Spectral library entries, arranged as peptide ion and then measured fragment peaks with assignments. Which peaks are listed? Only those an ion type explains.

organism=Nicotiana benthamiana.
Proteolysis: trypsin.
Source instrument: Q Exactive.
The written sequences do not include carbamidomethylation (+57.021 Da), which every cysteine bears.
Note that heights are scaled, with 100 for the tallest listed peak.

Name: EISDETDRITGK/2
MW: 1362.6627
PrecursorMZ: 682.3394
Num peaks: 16
129.1022 34 y1-H2O
147.1125 14 y1
204.1344 21 y2
215.1389 100 a2
225.1240 9 b2-H2O
243.1334 16 b2
305.1812 15 y3
460.2419 10 y8 2+
561.2754 41 y10 2+
574.3695 14 y5
617.8187 20 y11 2+
673.3336 57 precursor-H2O 2+
790.4408 17 y7
919.4895 13 y8
1034.5140 15 y9
1121.5435 62 y10
Certainty: 99%

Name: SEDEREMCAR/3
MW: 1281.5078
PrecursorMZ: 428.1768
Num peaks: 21
102.0554 11 E immonium
104.0533 6 M immonium
158.0928 7 y1-NH3
175.1194 11 y1
189.0874 55 a2
199.0718 4 b2-H2O
217.0820 16 b2
246.1559 5 y2
406.1880 11 y3
411.6889 14 y6 2+
467.2058 13 y7-H2O 2+
476.2110 82 y7 2+
524.7202 4 y8-H2O 2+
525.2155 5 y8-NH3 2+
533.7247 100 y8 2+
537.2231 3 y4
589.2411 19 y9-H2O 2+
598.2454 23 y9 2+
648.2603 3 y5-H2O
666.2713 4 y5
805.3391 4 y6-NH3
Certainty: 99%

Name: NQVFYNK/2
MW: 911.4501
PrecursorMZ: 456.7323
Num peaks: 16
72.0814 42 V immonium
84.0813 47 K-NH3 immonium
87.0558 78 a1
120.0808 42 F immonium
129.1023 100 y1-H2O
130.0864 18 y1-NH3
136.0756 34 Y immonium
147.1127 40 y1
226.0824 50 b2-NH3
243.1085 80 b2
247.1434 19 int. VF
261.1554 74 y2
342.1778 21 b3
424.2191 59 y3
571.2874 94 y4
670.3557 48 y5
Certainty: 99%